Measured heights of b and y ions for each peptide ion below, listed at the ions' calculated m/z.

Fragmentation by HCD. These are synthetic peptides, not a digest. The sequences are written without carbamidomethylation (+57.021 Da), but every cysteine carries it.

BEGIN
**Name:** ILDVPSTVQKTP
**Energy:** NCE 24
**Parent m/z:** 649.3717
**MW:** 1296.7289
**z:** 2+
m/z Intensity ion
116.071 0.210 y1+
217.118 0.070 y2+
227.175 0.290 b2+
342.202 0.550 b3+
345.213 0.060 y3+
429.240 0.070 y8++
441.271 0.310 b4+
473.272 0.050 y4+
478.774 0.020 y9++
541.316 0.020 b10++
591.840 0.210 b11++
592.830 0.020 y11++
825.472 0.030 b8+
857.473 1.000 y8+
953.530 0.070 b9+
1071.568 0.350 y10+
1081.625 0.080 b10+
1182.673 0.260 b11+
1184.652 0.030 y11+
END

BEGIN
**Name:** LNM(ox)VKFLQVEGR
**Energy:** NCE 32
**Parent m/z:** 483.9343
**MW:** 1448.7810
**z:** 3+
m/z Intensity ion
175.119 0.100 y1+
228.134 0.020 b2+
230.629 0.020 y4++
232.140 0.400 y2+
294.659 0.010 y5++
301.670 0.020 b5++
351.201 0.020 y6++
361.183 0.490 y3+
375.204 0.050 b6++
431.746 0.040 b7++
460.251 1.000 y4+
488.782 0.020 y8++
538.317 0.030 y9++
545.310 0.020 b9++
588.310 0.830 y5+
602.333 0.090 b5+
611.834 0.030 y10++
668.856 0.020 y11++
701.394 0.280 y6+
749.401 0.130 b6+
848.462 0.300 y7+
862.486 0.040 b7+
990.544 0.010 b8+
END

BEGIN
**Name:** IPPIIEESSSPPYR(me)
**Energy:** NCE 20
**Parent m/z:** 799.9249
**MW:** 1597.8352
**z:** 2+
m/z Intensity ion
189.135 0.030 y1+
211.144 0.230 b2+
308.197 0.020 b3+
421.281 0.070 b4+
534.365 0.110 b5+
546.303 0.340 y4+
633.336 0.080 y5+
663.408 0.060 b6+
694.856 0.260 y12++
720.367 0.060 y6+
743.383 1.000 y13++
792.450 0.080 b7+
807.400 0.080 y7+
879.482 0.030 b8+
936.442 0.060 y8+
966.514 0.050 b9+
1053.546 0.180 b10+
1065.485 0.140 y9+
1178.569 0.070 y10+
1291.653 0.010 y11+
1388.706 0.340 y12+
1410.715 0.020 b13+
END

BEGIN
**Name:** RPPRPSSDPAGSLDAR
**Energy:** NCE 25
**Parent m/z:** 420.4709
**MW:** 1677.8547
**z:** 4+
m/z Intensity ion
175.119 0.030 y1+
237.637 0.030 y4++
246.156 0.210 y2+
281.153 0.030 y5++
309.664 0.010 y6++
330.842 0.040 b9+++
361.183 0.290 y3+
389.720 0.020 b7++
447.233 1.000 b8++
474.267 0.130 y4+
495.759 0.470 b9++
531.278 0.200 b10++
559.789 0.250 b11++
561.299 0.080 y5+
603.305 0.170 b12++
618.321 0.340 y6+
689.358 0.010 y7+
END